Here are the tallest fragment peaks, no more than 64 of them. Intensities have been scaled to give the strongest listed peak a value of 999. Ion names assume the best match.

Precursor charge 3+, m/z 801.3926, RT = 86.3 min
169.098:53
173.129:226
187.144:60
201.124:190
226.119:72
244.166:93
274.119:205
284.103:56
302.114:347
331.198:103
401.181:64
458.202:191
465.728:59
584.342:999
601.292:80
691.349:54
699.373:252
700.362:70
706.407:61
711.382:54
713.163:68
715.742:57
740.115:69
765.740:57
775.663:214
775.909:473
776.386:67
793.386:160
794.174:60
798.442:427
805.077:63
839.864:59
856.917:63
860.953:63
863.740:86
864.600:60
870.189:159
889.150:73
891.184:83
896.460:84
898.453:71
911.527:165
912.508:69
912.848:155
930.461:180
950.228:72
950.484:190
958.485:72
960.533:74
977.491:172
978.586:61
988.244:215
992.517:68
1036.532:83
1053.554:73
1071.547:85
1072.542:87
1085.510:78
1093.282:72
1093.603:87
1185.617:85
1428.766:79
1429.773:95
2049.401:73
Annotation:
244.166	y2 +PK
331.198	y3 +S
584.342	y6 +PGV
699.373	y7 +D
798.442	y8 +V
911.527	y9 +I
1071.547	y10 +C[Carbamidomethyl]
1185.617	y11 +N
302.114	b2 +DW
401.181	b3 +V
458.202	b4 +G
1053.554	y10-H2O
992.517	y19-H2O 2+
284.103	b2-H2O
274.119	a2
1072.542	y10 13C
Assignment: DWVGINGFLSQNC[Carbamidomethyl]IVDPGVSPK
Confidence: 90%
Runners-up: none close
Elemental formula: C107H164N28O33S
Error: -7.3 ppm
Share of listed intensity explained: 40%
Protein: Myb/SANT-like DNA-binding domain-containing protein 2 (MSANTD2, Q6P1R3)
Protein positions: 503-524
Order taken from the database: D1-W2, I5-Q11, P17-V19, P21-K22

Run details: The sample was taken from Homo sapiens. Experimental condition: strain: U2OS; treatment: hydroxyurea; time: 24 h; extract: His10-SUMO-2 conjugate purification (denaturing). Proteolytic enzyme: trypsin. Fragment ions were generated by HCD.